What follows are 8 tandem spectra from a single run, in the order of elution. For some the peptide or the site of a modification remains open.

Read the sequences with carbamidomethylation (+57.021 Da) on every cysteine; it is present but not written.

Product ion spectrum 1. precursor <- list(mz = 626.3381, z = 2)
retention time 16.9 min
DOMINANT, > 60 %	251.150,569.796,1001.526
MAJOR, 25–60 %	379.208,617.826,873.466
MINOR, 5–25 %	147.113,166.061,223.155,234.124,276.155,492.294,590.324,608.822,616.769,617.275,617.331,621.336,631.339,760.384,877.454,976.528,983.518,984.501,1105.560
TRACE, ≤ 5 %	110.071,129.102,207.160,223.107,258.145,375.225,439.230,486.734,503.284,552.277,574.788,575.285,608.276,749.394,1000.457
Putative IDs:
1. IHQLEQQVEK (99%)
Mass error: -0.2 ppm
Share of listed intensity explained: 85%
Observed mass: 1250.662 Da
Assigned peaks: 110.07 is imm. H | 129.10 is y1-H2O | 147.11 is y1 | 223.16 is a2 | 251.15 is b2 | 258.15 is y2-H2O | 276.16 is y2 | 375.23 is y3 | 379.21 is b3 | 439.23 is b7²⁺ | 492.29 is b4 | 503.28 is y4 | 569.80 is y9²⁺ | 617.33 is parent-H2O²⁺ | 617.83 is parent-NH3²⁺ | 621.34 is b5 | 631.34 is y5 | 749.39 is b6 | 760.38 is y6 | 873.47 is y7 | 877.45 is b7 | 976.53 is b8 | 983.52 is y8-H2O | 984.50 is y8-NH3 | 1001.53 is y8 | 1105.56 is b9

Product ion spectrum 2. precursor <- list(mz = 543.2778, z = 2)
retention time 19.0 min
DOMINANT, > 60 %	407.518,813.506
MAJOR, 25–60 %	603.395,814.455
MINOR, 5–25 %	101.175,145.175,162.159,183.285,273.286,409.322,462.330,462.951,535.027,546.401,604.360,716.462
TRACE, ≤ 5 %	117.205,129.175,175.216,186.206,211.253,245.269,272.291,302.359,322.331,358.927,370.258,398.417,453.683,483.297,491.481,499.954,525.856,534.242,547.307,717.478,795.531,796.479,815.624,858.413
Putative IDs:
1. SGQPLGHSFR (60%)
Observed mass: 1084.541 Da
Assigned peaks: none

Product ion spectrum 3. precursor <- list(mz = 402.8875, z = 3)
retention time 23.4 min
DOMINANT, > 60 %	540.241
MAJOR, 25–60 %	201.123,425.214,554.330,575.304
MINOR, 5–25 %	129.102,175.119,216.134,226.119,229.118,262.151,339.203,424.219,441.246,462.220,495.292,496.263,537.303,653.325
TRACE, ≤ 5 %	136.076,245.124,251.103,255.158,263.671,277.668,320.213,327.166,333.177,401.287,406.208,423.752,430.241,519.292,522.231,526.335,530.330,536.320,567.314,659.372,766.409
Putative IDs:
1. SKPQLIDYSR (99%)
Mass error: +0.2 ppm
Share of listed intensity explained: 78%
Observed mass: 1205.641 Da
Assigned peaks: 136.08 is imm. Y | 175.12 is y1 | 201.12 is internal-ID-CO | 216.13 is b2 | 226.12 is internal-PQ | 229.12 is internal-ID | 245.12 is y2-NH3 | 251.10 is internal-YS | 262.15 is y2 | 277.67 is b5²⁺ | 327.17 is y5²⁺ | 339.20 is internal-PQL | 424.22 is b4-NH3 | 425.21 is y3 | 441.25 is b4 | 496.26 is y8²⁺ | 522.23 is y4-H2O | 526.34 is a5 | 536.32 is b5-H2O | 537.30 is b5-NH3 | 540.24 is y4 | 554.33 is b5 | 567.31 is internal-PQLID | 653.33 is y5 | 766.41 is y6

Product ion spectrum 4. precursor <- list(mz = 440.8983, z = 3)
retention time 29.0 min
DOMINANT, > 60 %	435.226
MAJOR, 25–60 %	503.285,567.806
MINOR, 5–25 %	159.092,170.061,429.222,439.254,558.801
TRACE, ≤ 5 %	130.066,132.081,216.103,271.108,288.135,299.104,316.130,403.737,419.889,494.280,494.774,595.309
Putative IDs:
1. WEQALTFRNR (90%)
Mass error: -0.3 ppm
Share of listed intensity explained: 85%
Observed mass: 1319.673 Da
Assigned peaks: 159.09 is imm. W | 288.14 is a2 | 316.13 is b2 | 403.74 is y6²⁺ | 435.23 is parent-NH3³⁺ | 439.25 is y7²⁺ | 494.28 is y8-H2O²⁺ | 494.77 is y8-NH3²⁺ | 503.29 is y8²⁺ | 558.80 is y9-H2O²⁺ | 567.81 is y9²⁺

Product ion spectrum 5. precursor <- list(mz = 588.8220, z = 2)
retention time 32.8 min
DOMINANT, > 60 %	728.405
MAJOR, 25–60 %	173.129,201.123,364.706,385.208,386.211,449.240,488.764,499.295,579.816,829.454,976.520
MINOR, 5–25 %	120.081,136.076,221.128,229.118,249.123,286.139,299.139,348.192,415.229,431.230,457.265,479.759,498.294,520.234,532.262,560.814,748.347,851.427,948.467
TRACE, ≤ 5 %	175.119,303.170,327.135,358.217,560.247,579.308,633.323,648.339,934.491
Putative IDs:
1. SIFTPTNQIR (90%)
Mass error: -0.4 ppm
Share of listed intensity explained: 64%
Observed mass: 1175.629 Da
Assigned peaks: 120.08 is imm. F | 173.13 is a2 | 175.12 is y1 | 201.12 is b2 | 221.13 is internal-FT-CO | 249.12 is internal-FT | 348.19 is b3 | 364.71 is y6²⁺ | 415.23 is y7²⁺ | 431.23 is b4-H2O | 449.24 is b4 | 479.76 is y8-H2O²⁺ | 488.76 is y8²⁺ | 579.82 is parent-H2O²⁺ | 728.41 is y6 | 829.45 is y7 | 976.52 is y8

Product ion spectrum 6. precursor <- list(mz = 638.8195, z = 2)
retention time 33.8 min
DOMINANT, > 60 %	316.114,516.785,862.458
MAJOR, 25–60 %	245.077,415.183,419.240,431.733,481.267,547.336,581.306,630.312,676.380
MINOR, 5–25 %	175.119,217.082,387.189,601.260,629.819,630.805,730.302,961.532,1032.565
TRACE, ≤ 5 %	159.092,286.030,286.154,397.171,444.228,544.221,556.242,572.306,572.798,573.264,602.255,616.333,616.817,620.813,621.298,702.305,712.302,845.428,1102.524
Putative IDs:
1. DEAVWEKPFR (99%)
Mass error: -0.3 ppm
Share of listed intensity explained: 96%
Observed mass: 1275.624 Da
Assigned peaks: 159.09 is imm. W | 175.12 is y1 | 217.08 is a2 | 245.08 is b2 | 286.15 is internal-VW | 316.11 is b3 | 387.19 is a4 | 397.17 is b4-H2O | 415.18 is b4 | 419.24 is y3 | 431.73 is y6²⁺ | 444.23 is internal-WEK | 481.27 is y7²⁺ | 516.79 is y8²⁺ | 547.34 is y4 | 572.31 is y9-H2O²⁺ | 572.80 is y9-NH3²⁺ | 573.26 is a5 | 581.31 is y9²⁺ | 601.26 is b5 | 629.82 is parent-H2O²⁺ | 630.31 is parent-NH3²⁺ | 676.38 is y5 | 702.31 is a6 | 712.30 is b6-H2O | 730.30 is b6 | 845.43 is y6-NH3 | 862.46 is y6 | 961.53 is y7 | 1032.57 is y8 | 1102.52 is b9

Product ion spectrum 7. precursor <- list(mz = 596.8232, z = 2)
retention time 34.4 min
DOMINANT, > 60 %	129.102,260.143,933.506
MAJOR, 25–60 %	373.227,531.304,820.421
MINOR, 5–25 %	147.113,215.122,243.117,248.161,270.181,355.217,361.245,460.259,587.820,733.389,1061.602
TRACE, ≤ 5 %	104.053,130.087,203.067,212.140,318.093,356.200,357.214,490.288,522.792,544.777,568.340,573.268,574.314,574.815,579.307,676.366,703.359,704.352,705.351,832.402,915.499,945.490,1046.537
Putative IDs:
1. MKLSGWELTK (99%)
Mass error: -0.3 ppm
Share of listed intensity explained: 90%
Observed mass: 1191.632 Da
Assigned peaks: 104.05 is imm. M | 129.10 is y1-H2O | 130.09 is y1-NH3 | 147.11 is y1 | 243.12 is b2-NH3 | 248.16 is y2 | 260.14 is b2 | 355.22 is b3-H2O | 356.20 is b3-NH3 | 361.25 is y3 | 373.23 is b3 | 460.26 is b4 | 490.29 is y4 | 522.79 is y9-NH3²⁺ | 531.30 is y9²⁺ | 587.82 is parent-H2O²⁺ | 676.37 is y5 | 703.36 is b6 | 733.39 is y6 | 820.42 is y7 | 832.40 is b7 | 915.50 is y8-H2O | 933.51 is y8 | 945.49 is b8 | 1046.54 is b9 | 1061.60 is y9

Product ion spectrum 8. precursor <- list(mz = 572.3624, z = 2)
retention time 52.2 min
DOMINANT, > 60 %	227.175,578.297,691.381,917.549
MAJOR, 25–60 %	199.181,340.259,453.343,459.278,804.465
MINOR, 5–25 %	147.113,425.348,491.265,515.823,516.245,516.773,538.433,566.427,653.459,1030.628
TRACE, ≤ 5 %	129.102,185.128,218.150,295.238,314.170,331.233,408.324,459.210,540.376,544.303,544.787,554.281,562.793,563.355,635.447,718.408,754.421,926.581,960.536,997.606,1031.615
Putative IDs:
1. LLLLLSCLAK (99%)
Mass error: +0.5 ppm
Share of listed intensity explained: 94%
Observed mass: 1142.710 Da
Assigned peaks: 129.10 is y1-H2O | 147.11 is y1 | 185.13 is internal-LA | 199.18 is a2 | 218.15 is y2 | 227.18 is b2 | 331.23 is y3 | 340.26 is b3 | 425.35 is a4 | 453.34 is b4 | 459.28 is y8²⁺ | 491.27 is y4 | 515.82 is y9²⁺ | 538.43 is a5 | 563.36 is parent-H2O²⁺ | 566.43 is b5 | 578.30 is y5 | 635.45 is b6-H2O | 653.46 is b6 | 691.38 is y6 | 804.47 is y7 | 917.55 is y8 | 926.58 is b8 | 997.61 is b9 | 1030.63 is y9

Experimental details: Sample details: run type: standard. How were the ions fragmented? By HCD. These are synthetic peptides, not a digest.